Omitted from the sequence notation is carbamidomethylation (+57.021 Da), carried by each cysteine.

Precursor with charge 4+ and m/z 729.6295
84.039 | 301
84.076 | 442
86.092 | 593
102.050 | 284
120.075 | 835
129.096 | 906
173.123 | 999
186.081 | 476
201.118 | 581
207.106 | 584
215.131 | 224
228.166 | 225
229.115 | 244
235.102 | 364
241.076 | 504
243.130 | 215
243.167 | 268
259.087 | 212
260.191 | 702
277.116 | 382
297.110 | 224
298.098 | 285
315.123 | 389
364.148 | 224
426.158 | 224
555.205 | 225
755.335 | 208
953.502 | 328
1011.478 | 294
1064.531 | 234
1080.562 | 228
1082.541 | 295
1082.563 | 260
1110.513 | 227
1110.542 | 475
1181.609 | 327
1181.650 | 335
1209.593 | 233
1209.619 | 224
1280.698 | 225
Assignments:
* 243.167 = y2-17
* 755.335 = b7-18
Ranking:
  SLEEGQEVSFEIVEGNRGPQASNVVKL, probability 0.60
  something unlisted, probability 0.40

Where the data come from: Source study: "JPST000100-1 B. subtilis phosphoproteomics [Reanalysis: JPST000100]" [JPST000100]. Biological source: Bacillus subtilis. The sample: extract: phosphopeptide enrichment. Proteins were cut into peptides with trypsin. Mass spectrometer used: TripleTOF 5600.